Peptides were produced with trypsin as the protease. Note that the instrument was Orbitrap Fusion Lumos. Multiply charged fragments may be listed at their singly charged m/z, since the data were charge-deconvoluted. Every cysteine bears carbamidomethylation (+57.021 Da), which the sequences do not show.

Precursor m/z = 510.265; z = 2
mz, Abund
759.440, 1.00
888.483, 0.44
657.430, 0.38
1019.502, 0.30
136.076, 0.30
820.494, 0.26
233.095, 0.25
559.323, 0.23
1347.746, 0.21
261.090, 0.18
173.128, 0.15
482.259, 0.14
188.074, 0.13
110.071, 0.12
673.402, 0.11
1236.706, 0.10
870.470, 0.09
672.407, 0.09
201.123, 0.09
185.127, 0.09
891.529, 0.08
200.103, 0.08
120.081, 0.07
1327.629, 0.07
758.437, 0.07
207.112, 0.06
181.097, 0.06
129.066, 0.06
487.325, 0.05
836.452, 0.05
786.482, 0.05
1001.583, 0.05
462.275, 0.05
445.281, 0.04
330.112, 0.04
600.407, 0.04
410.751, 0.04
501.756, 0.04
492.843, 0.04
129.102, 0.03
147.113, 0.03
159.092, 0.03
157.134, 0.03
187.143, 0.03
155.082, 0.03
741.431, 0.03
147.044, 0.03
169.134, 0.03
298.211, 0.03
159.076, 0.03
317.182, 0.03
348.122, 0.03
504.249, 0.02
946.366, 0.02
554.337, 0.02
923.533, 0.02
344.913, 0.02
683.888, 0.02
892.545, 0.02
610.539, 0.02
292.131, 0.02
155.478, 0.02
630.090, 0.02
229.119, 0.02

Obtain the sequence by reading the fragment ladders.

With a charge of 2+, the precursor at m/z 510.265 amounts to 1018.515 Da as a neutral molecule.

The y-ion series, read from the C-terminus, with a start of 19.018 (water plus a proton):
y1 185.127: +166.109 = R(+10.01)
y2 298.211: +113.084 = L/I
y3 445.281: +147.070 = F
y4 559.323: +114.042 = N
y5 672.407: +113.084 = L/I
y6 759.440: +87.033 = S
y7 888.483: +129.043 = E
Gap between the last y ion and the whole peptide (MH+): 131.04 = M

b ladder as read from the N-terminus, with a proton (1.007) as the base:
b2 261.090: +260.083 = possibly E + M
b3 348.122: +87.032 = S

The peptide matched here is MESLNFIR[Label:13C(6)15N(4)]; its mass is calculated as 1018.515 Da. The steps do not tell L from I, so the letters chosen there are not shown by the ladders.

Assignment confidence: almost certain
What each peak is:
ion	m/z
y1	185.127
y2	298.211
y3	445.281
y4	559.323
y5	672.407
y6	759.440
y7	888.483
b2	261.090
b3	348.122
y6-H2O	741.431
y7-H2O	870.470
b3-H2O	330.112
a2	233.095
parent-NH3++	501.756
internal-SL-CO	173.128
internal-SL	201.123
immonium F	120.081